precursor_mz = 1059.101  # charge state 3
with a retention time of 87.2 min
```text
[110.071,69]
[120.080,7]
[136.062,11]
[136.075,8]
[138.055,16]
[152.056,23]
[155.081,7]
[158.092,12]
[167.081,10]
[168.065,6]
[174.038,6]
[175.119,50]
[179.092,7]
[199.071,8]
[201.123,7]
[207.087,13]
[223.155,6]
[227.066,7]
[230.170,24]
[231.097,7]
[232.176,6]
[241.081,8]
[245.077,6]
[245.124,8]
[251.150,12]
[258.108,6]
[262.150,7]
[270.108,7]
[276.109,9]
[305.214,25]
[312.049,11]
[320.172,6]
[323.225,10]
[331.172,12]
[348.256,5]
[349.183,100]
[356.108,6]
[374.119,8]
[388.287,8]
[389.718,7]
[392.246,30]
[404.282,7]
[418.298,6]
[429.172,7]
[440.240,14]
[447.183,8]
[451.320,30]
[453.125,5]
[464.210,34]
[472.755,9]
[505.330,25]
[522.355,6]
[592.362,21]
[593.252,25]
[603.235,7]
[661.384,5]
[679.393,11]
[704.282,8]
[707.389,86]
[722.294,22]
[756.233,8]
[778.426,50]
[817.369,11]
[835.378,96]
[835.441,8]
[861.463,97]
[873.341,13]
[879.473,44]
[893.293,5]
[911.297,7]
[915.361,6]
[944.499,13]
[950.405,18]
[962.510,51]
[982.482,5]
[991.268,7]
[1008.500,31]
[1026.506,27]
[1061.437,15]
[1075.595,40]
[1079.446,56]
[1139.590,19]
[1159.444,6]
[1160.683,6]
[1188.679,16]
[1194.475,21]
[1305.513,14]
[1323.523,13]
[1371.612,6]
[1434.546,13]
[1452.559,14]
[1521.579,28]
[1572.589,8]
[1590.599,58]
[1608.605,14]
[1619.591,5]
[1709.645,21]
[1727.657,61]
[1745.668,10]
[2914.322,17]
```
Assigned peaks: y1 +R = 175.119, y2 +S = 262.150, y3 +S = 349.183, y4 +D = 464.210, y5 +E = 593.252, y6 +E = 722.294, y7 +L = 835.378, y8 +D = 950.405, y9 +E = 1079.446, y10 +D = 1194.475, y11 +E = 1323.523, y12 +E = 1452.559, b1 +[TMTpro]-S = 392.246, b2 +L = 505.330, b3 +S = 592.362, b4 +D = 707.389, b5 +A = 778.426, b6 +T = 879.473, b7 +M[Oxidation] = 1026.506, b8 +L = 1139.590, y1-NH3 = 158.092, y2-NH3 = 245.124, y3-H2O = 331.172, y4-NH3 = 447.183, y6-H2O = 704.282, y7-H2O = 817.369, y9-H2O = 1061.437, y11-H2O = 1305.513, y12-H2O = 1434.546, y13-H3PO4 = 1521.579, b6-H2O = 861.463, b7-CH4SO = 962.510, b7-H2O = 1008.500, b8-CH4SO = 1075.595, b9-CH4SO = 1188.679, a4 = 679.393, internal LS = 201.123, internal IH-CO = 223.155, internal ED-H2O = 227.066, internal ED = 245.077, internal IH = 251.150, internal EED-H2O = 356.108, internal EED = 374.119, imm H = 110.071, intact tag = 305.214
Ranked matches: {"[TMTpro]-SLSDATM[Oxidation]LIHS[Phospho]S[Phospho]EEDEDLEEDSSR": "confident"}
Modified residues: a TMTpro tag on the N-terminus, oxidation on M7, phosphorylation on S11 and phosphorylation on S12 | Elemental formula: C115[13C]7H198N30[15N]2O60P2S | Matched intensity: 67% | Cleavages seen: 20 of 23 | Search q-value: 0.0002 | Protein: Tyrosine-protein phosphatase non-receptor type (Ptpn21, G5E8J4) | Protein positions: 700-723 | Observed mass: 3174.281 Da

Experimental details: The sample is from Mus musculus. Proteins were subjected to digestion with trypsin. The instrument was Orbitrap Fusion Lumos.